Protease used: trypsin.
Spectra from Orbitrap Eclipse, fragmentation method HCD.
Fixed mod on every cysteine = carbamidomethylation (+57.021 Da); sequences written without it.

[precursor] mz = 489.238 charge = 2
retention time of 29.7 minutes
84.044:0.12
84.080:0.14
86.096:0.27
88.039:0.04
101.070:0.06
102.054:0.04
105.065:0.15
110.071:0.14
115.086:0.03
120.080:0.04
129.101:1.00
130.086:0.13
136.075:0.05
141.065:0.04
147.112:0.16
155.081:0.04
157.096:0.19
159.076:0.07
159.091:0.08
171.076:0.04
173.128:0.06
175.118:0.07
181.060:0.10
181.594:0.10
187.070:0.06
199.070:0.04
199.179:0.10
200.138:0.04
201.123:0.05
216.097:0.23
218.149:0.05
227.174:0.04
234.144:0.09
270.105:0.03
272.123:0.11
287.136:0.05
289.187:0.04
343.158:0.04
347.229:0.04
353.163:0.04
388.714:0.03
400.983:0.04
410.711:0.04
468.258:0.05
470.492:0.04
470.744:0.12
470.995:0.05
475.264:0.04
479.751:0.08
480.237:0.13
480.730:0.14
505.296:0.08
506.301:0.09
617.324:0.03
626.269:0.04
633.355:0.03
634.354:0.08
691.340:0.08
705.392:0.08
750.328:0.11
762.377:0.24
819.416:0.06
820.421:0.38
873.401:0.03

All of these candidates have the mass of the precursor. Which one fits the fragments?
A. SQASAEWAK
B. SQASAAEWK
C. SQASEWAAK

(C)

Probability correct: 99%
Assignments: imm(E-H2O) = 84.044; imm(K-NH3) = 84.080; imm(Q) = 101.070; imm(E) = 102.054; y1-H2O = 129.101; y1-NH3 = 130.086; y1 = 147.112; imm(W) = 159.091; b2-NH3 = 199.070; y2-H2O = 200.138; y2-NH3 = 201.123; b2 = 216.097; y2 = 218.149; b3-NH3 = 270.105; b3 = 287.136; y3 = 289.187; y4 = 475.264; prec-H2O++ = 480.237; y6 = 691.340; y7 = 762.377; y8-NH3 = 873.401